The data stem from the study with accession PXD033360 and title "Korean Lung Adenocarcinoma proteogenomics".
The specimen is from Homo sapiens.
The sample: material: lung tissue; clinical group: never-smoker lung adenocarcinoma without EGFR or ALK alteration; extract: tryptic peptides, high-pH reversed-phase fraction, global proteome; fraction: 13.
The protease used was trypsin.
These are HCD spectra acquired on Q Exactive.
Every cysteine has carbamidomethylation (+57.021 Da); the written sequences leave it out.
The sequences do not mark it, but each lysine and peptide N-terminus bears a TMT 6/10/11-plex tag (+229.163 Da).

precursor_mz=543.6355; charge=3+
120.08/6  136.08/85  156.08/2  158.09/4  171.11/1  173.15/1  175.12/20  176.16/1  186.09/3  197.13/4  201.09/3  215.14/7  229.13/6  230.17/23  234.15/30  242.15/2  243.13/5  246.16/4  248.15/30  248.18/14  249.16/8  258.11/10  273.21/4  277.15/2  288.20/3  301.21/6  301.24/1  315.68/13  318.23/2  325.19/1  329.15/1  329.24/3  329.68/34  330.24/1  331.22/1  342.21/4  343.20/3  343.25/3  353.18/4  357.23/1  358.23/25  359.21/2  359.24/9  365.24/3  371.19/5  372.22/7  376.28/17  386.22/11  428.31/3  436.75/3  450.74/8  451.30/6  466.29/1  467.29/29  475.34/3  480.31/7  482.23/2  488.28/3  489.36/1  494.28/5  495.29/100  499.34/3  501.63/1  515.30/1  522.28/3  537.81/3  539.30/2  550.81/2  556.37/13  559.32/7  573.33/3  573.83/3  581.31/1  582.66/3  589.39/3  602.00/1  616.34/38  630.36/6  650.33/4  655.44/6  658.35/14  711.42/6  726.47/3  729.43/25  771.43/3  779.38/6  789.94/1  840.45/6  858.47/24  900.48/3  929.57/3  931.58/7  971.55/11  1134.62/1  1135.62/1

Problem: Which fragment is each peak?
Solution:
m/z 175.12: y1 +R
m/z 246.16: y2 +A
m/z 359.24: y3 +I
m/z 488.28: y4 +E
m/z 559.32: y5 +A
m/z 616.34: y6 +G
m/z 729.43: y7 +L
m/z 858.47: y8 +E
m/z 971.55: y9 +L
m/z 1134.62: y10 +Y
m/z 301.21: b1 +A
m/z 358.23: b2 +G
m/z 495.29: b3 +H
m/z 248.15: b3²⁺
m/z 658.35: b4 +Y
m/z 329.68: b4²⁺
m/z 771.43: b5 +L
m/z 386.22: b5²⁺
m/z 900.48: b6 +E
m/z 450.74: b6²⁺
m/z 158.09: y1-NH3
m/z 229.13: y2-NH3
m/z 342.21: y3-NH3
m/z 840.45: y8-H2O
m/z 273.21: a1
m/z 330.24: a2
m/z 467.29: a3
m/z 630.36: a4
m/z 171.11: internal LG
m/z 201.09: internal AE
m/z 215.14: internal LE-CO
m/z 242.15: internal LGA
m/z 243.13: internal LE
m/z 249.16: internal YL-CO
m/z 258.11: internal GAE
m/z 277.15: internal YL
m/z 371.19: internal ELGA
m/z 136.08: Y immonium
m/z 230.17: tag ion
m/z 1135.62: y10 13C

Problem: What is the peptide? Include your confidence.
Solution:
1) AGHYLELGAEIAR, 0.99

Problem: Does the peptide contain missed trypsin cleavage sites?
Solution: The peptide contains none.

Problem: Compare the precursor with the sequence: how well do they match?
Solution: The mass error is -2.3 ppm, as the calculated m/z is 543.6368.

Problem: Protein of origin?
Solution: Mannosyl-oligosaccharide 1,2-alpha-mannosidase IB (MAN1A2, O60476), residues 480 to 492.

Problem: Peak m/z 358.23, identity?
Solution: The peak at m/z 358.23 comes from b2, that is, the first 2 residues (AG), charge 1+.